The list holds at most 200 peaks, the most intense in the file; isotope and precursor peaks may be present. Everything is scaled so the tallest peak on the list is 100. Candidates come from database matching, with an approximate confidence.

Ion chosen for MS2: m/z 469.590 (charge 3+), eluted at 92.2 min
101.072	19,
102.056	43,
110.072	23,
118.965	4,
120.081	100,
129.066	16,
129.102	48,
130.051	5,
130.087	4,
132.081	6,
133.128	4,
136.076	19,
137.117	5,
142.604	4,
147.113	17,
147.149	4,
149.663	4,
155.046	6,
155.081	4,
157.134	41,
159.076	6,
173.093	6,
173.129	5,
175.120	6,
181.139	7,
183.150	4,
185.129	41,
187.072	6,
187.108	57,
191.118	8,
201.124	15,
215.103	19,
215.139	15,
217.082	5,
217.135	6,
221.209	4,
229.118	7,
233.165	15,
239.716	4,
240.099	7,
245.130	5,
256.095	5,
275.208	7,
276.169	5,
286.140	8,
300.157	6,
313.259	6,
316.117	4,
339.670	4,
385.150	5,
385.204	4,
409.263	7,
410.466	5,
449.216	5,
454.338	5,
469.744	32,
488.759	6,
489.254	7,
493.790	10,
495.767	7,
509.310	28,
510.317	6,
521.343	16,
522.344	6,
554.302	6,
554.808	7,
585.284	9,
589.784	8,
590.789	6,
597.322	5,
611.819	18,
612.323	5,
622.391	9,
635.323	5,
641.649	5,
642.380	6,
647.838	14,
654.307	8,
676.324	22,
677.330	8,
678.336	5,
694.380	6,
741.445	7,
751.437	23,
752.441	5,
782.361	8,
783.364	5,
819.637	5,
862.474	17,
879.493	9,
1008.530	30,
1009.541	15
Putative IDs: {"LADVEQELSFKK": "almost certain"}
Formula: C63H103N15O21; Calculated mass: 1405.7453 Da; Protein match: Disks large homolog 5 (DLG5, Q8TDM6); Location: 1605-1616; Taxon: Homo sapiens; Precursor neutral mass: 1405.748 Da
Peak labels:
  147.113 y_1
  275.208 y_2
  509.310 y_4
  622.391 y_5
  751.437 y_6
  879.493 y_7
  1008.530 y_8
  554.302 y_9++
  611.819 y_10++
  185.129 b_2
  300.157 b_3
  129.102 y_1-H2O
  130.087 y_1-NH3
  862.474 y_7-NH3
  495.767 y_8-H2O++
  157.134 a_2
  286.140 internal-ADV
  101.072 Q immonium
  102.056 E immonium
  120.081 F immonium
  510.317 y_4 M+1
  554.808 y_9++ M+1
  612.323 y_10++ M+1
  752.441 y_6 M+1
  1009.541 y_8 M+1

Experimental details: Species of origin: Homo sapiens. Conditions of this sample: material: cultured cells; method: SILAC triplex (light, medium, heavy), Q Exactive HCD DDA; mixed cell types: embryonic stem cells, embryonic stem cell-derived MSC, bone marrow-derived MSC; extract: nuclear protein fraction; fraction: 2. Digested with trypsin. Ion dissociation was performed by HCD.